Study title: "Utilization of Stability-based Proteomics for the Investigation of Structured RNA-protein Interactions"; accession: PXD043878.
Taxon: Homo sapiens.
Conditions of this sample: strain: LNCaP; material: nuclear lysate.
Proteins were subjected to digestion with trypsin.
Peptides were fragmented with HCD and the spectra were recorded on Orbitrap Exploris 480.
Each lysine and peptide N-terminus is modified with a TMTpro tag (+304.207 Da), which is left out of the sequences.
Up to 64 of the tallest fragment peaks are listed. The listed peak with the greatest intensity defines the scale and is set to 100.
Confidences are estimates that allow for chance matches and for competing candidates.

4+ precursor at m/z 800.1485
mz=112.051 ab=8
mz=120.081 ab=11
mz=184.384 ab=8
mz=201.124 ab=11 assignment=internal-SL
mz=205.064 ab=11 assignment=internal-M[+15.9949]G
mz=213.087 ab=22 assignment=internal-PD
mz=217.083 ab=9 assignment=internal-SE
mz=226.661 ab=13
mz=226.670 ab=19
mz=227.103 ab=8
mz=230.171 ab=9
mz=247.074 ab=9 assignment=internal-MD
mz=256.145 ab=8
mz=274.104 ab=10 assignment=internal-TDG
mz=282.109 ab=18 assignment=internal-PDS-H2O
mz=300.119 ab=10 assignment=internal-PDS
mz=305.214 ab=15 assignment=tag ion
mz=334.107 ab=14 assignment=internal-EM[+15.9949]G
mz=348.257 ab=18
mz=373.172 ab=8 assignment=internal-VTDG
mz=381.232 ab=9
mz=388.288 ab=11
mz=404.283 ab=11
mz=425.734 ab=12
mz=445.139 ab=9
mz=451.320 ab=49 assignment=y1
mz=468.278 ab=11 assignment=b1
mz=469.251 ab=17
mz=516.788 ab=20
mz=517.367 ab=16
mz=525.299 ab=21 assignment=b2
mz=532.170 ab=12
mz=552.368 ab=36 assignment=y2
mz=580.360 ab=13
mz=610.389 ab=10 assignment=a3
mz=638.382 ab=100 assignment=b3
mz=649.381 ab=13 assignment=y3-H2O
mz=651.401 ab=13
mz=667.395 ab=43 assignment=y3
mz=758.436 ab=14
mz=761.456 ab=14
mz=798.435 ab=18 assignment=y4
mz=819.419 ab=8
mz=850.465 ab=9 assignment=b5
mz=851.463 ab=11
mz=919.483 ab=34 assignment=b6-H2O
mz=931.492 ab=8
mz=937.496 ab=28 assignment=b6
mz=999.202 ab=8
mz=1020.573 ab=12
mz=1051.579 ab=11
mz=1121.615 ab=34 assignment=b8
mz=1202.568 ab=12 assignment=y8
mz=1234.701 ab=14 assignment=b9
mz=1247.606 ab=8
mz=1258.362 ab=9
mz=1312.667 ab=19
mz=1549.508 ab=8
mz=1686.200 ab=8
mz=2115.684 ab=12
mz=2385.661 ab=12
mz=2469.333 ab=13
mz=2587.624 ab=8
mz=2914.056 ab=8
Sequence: YGLPDSLAILSEM[+15.9949]GEVTDGMMDTK
Confidence in the match: fairly confident
Calculated monoisotopic mass: 3196.5839 Da; Intensity explained: 57%; Bond coverage: 12 of 23; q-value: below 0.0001; Source protein: PAT complex subunit CCDC47 (CCDC47, Q96A33); Protein positions: 293-316; Observed mass: 3196.565 Da; Residues the ladder does not order: P4-D5, L7-A8, L10-V16, T17-M20